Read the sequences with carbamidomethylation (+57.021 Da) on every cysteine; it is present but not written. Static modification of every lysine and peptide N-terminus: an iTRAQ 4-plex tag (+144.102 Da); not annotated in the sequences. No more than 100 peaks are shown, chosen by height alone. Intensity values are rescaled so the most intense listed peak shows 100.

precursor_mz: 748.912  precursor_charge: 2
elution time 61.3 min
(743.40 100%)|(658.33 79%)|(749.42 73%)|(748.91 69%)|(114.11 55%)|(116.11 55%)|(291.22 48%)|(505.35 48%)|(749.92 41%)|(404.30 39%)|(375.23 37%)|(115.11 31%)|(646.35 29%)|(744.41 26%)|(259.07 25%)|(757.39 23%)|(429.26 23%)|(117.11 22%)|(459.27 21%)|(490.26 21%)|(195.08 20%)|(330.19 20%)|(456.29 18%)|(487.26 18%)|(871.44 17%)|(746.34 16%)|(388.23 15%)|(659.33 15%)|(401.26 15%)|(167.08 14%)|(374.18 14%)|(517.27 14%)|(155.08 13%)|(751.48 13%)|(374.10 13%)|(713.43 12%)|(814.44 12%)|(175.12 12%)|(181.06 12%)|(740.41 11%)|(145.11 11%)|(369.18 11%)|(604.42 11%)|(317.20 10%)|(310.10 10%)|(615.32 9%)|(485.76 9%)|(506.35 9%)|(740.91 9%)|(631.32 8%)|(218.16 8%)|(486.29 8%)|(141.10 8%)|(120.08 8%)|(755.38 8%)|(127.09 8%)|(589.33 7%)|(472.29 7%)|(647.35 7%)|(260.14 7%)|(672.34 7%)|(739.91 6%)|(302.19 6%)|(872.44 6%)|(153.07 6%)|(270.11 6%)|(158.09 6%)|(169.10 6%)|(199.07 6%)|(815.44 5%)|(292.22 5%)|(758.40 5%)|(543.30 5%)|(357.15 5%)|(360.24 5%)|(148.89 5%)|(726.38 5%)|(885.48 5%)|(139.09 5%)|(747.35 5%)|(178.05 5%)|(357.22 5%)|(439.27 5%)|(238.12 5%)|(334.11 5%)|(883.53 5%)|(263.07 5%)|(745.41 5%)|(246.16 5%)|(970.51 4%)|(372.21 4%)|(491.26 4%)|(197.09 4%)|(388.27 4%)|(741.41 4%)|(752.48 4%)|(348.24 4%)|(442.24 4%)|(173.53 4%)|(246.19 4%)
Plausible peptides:
#1 TAAENDFVTLK (prob. 99%)
Mods: only the fixed ones
Chemical formula: C61[13C]6H109N15[15N]2O21
Share of listed intensity explained: 43%
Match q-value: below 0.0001
Taxon: Homo sapiens
Stretches of unproven order: none
Assignments:
114.11 → reporter ion
115.11 → reporter ion
116.11 → reporter ion
117.11 → reporter ion
120.08 → imm. F
145.11 → whole tag
218.16 → a1+
246.16 → b1+
291.22 → y1+
292.22 → y1+ isotope
317.20 → b2+
360.24 → a3+
388.23 → b3+
404.30 → y2+
505.35 → y3+
506.35 → y3+ isotope
517.27 → b4+
604.42 → y4+
631.32 → b5+
739.91 → p-H2O++
740.41 → p-NH3++
740.91 → p-NH3++ isotope
741.41 → p-NH3++ 2nd isotope
746.34 → b6+
747.35 → b6+ isotope
748.91 → p++
749.42 → p++ isotope
749.92 → p++ 2nd isotope
751.48 → y5+
752.48 → y5+ isotope

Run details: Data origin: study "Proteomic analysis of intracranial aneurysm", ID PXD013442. The analysed material came from Homo sapiens. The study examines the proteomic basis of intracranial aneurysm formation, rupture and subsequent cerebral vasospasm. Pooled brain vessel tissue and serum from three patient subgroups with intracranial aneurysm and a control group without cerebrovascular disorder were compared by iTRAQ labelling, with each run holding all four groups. The sample: material: brain vessel tissue; groups in itraq mix: control and three intracranial aneurysm subgroups (pooled). Protease for the digest: trypsin. Run on LTQ Orbitrap, fragmented with HCD.